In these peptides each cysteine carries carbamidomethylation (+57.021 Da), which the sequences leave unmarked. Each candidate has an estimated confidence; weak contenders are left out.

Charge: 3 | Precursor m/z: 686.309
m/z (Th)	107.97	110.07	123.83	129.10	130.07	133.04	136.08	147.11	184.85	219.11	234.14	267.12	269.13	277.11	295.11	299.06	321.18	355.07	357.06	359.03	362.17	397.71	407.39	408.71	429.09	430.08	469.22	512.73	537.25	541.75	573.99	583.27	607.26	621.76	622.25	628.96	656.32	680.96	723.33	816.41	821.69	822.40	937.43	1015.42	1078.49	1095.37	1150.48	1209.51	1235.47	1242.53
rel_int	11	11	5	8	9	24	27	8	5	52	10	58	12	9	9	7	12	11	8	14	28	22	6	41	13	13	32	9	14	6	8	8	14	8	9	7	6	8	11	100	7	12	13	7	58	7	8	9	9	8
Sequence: HRQDWVDSGCPEEVQSK - 0.99
PTMs: only the fixed ones
Molecular formula: C85H129N27O31S
Share of listed intensity explained: 42%
Bonds covered: 8 of 16
Species: Mus musculus
Observed mass: 2055.905 Da
Peak assignments: 110.07 is immonium H | 129.10 is y1-H2O | 133.04 is immonium C(cam) | 147.11 is y1 | 234.14 is y2 | 269.13 is b4²⁺ | 362.17 is b5²⁺ | 408.71 is y7²⁺ | 469.22 is b7²⁺ | 512.73 is b8²⁺ | 537.25 is b4 | 583.27 is int. PEEVQ | 723.33 is b5 | 816.41 is y7 | 822.40 is b6 | 937.43 is b7

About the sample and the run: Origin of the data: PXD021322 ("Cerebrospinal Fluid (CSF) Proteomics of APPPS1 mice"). The sample comes from Mus musculus. Digest: trypsin. Fragmentation was carried out by HCD, with Q Exactive as the instrument.